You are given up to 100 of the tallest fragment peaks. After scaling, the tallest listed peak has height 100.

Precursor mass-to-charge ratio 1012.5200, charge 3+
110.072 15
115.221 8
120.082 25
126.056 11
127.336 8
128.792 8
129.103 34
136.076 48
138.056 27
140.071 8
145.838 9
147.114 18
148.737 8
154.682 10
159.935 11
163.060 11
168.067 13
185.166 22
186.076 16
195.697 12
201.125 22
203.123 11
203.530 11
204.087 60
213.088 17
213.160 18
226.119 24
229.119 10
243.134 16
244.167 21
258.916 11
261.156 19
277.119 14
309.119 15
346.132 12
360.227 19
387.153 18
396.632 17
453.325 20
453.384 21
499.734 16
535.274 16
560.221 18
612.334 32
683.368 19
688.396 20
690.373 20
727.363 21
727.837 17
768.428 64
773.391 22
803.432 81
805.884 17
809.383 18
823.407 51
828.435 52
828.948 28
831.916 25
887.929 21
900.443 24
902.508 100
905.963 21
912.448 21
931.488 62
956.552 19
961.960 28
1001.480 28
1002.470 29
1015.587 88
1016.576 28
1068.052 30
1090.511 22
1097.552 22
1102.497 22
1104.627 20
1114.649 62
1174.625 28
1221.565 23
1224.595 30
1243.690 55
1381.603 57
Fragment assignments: y1 (147.11), y2 (261.16), y3 (360.23), y6 (688.40), y7 (803.43), y8 (902.51), y9 (1015.59), y10 (1114.65), y11 (1243.69), b8 (956.55), b14(2+) (823.41), y1-H2O (129.10), b6-NH3 (727.36), b15-H2O(2+) (887.93), b17-NH3(2+) (1002.47), imm(H) (110.07), imm(F) (120.08), imm(Y) (136.08)
Ranked matches:
- KTHLYTLVM[+15.9949]NPDDTFEVLVDQTVVNK (90%)
Modifications: oxidation on M9 | Formula: C135H215N33O44S | Calculated mass: 3034.5321 Da | Bonds covered: 11 of 25 | Residues the ladder does not order: K1-V8, M9-T14, Q21-V23

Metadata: Sampled organism(s): Homo sapiens. Cleaved with trypsin. For these spectra the fragmentation method was HCD.